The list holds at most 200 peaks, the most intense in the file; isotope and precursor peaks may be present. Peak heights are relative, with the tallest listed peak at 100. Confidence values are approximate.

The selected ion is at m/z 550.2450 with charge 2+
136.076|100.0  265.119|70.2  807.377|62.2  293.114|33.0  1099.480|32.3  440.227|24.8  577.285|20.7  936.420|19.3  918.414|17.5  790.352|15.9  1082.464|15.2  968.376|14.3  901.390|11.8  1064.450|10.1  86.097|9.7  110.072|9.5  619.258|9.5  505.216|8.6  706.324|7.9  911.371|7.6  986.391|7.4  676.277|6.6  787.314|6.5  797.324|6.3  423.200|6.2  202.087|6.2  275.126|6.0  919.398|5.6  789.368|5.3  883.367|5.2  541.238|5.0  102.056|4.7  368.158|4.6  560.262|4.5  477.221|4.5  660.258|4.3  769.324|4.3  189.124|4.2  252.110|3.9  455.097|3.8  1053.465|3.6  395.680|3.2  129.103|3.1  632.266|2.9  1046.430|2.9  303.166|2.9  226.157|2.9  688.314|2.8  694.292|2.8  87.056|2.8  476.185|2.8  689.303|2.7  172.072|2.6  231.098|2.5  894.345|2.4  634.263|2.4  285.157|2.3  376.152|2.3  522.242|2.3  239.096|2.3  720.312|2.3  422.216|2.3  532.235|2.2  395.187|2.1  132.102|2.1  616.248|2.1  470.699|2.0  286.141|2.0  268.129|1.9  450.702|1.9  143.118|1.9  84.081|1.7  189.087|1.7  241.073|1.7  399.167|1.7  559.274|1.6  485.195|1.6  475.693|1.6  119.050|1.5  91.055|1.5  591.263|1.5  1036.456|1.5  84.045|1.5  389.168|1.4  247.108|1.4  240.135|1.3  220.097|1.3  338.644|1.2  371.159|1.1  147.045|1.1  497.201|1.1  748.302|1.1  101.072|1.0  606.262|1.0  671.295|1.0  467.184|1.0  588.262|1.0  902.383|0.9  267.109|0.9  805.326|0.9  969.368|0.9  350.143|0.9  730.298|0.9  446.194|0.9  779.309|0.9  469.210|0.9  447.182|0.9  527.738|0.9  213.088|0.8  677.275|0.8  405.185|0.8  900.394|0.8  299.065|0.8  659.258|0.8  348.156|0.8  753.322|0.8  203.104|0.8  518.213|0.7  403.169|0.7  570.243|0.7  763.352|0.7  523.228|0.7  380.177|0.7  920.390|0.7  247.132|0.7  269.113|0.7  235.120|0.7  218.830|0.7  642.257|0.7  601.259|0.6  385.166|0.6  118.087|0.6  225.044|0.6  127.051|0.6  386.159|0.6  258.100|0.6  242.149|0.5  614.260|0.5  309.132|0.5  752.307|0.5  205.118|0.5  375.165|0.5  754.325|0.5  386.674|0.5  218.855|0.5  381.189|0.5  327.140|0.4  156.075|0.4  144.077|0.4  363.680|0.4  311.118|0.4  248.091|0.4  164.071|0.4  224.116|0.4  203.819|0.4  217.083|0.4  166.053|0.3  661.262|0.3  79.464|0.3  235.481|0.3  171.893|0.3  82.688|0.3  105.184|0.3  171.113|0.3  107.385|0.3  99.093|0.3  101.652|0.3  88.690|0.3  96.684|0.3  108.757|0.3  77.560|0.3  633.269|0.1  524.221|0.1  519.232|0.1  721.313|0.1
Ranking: {"YETEHHNGI": "99%"}
Modifications: none | Formula: C47H66N14O17 | Error: +2.2 ppm | Matched intensity: 74%
Fragment assignments:
m/z 132.102: y1
m/z 189.124: y2
m/z 303.166: y3
m/z 440.227: y4
m/z 577.285: y5
m/z 706.324: y6
m/z 807.377: y7
m/z 936.420: y8
m/z 293.114: b2
m/z 660.258: b5
m/z 797.324: b6
m/z 399.167: b6++
m/z 911.371: b7
m/z 171.113: y2-H2O
m/z 285.157: y3-H2O
m/z 286.141: y3-NH3
m/z 422.216: y4-H2O
m/z 423.200: y4-NH3
m/z 560.262: y5-NH3
m/z 688.314: y6-H2O
m/z 689.303: y6-NH3
m/z 789.368: y7-H2O
m/z 790.352: y7-NH3
m/z 395.187: y7-H2O++
m/z 395.680: y7-NH3++
m/z 918.414: y8-H2O
m/z 919.398: y8-NH3
m/z 376.152: b3-H2O
m/z 642.257: b5-H2O
m/z 779.309: b6-H2O
m/z 894.345: b7-NH3
m/z 447.182: b7-H2O++
m/z 475.693: b8-H2O++
m/z 476.185: b8-NH3++
m/z 265.119: a2
m/z 632.266: a5
m/z 769.324: a6
m/z 883.367: a7
m/z 541.238: precursor-H2O++
m/z 1099.480: precursor
m/z 144.077: int. NG-CO
m/z 172.072: int. NG
m/z 203.104: int. ET-CO
m/z 213.088: int. ET-H2O
m/z 224.116: int. HN-CO
m/z 231.098: int. ET
m/z 247.132: int. HH-CO
m/z 252.110: int. HN
m/z 267.109: int. EH
m/z 275.126: int. HH
m/z 309.132: int. HNG
m/z 368.158: int. TEH
m/z 389.168: int. HHN
m/z 446.194: int. HHNG
m/z 497.201: int. ETEH
m/z 505.216: int. TEHH
m/z 518.213: int. EHHN
m/z 84.045: imm E-H2O
m/z 86.097: imm L/I
m/z 87.056: imm N
m/z 102.056: imm E
m/z 110.072: imm H
m/z 136.076: imm Y
m/z 633.269: a5 isotope
m/z 661.262: b5 isotope

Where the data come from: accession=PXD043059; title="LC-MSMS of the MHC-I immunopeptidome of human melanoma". The sample derives from Homo sapiens. Conditions of this sample: extract: MHC class I immunoprecipitated peptides. Protease: none. The experiment used orbitrap as its mass spectrometer.